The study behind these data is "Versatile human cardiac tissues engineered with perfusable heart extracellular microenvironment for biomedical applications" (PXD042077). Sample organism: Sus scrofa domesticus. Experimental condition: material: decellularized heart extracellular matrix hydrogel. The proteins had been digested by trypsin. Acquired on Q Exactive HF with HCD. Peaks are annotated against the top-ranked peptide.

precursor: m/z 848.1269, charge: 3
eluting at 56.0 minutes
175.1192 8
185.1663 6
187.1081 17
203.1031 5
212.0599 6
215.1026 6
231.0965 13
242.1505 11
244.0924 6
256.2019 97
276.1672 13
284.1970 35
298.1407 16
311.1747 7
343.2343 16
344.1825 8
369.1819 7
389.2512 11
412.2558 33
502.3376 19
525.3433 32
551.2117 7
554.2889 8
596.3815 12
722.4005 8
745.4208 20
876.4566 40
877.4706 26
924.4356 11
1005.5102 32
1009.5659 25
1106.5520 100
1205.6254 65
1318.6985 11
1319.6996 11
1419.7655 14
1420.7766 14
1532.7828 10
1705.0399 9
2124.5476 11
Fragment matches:
175.1192  y1
203.1031  int(TE-CO)
231.0965  int(TE)
242.1505  int(IQ)
244.0924  int(NE)
256.2019  a2
276.1672  y2
284.1970  b2
389.2512  y3
412.2558  b3
502.3376  y4
525.3433  b4
596.3815  b5
745.4208  y6
876.4566  y7
1005.5102  y8
1009.5659  b9
1106.5520  y9
1205.6254  y10
1318.6985  y11
1319.6996  y11 M+1
1419.7655  y12
1420.7766  y12 M+1
ID: [Carbamidomethyl]-LIQLAEGNLNTLVTEMNELLTR
Certainty: moderate, 70%
Precursor neutral mass: 2541.359 Da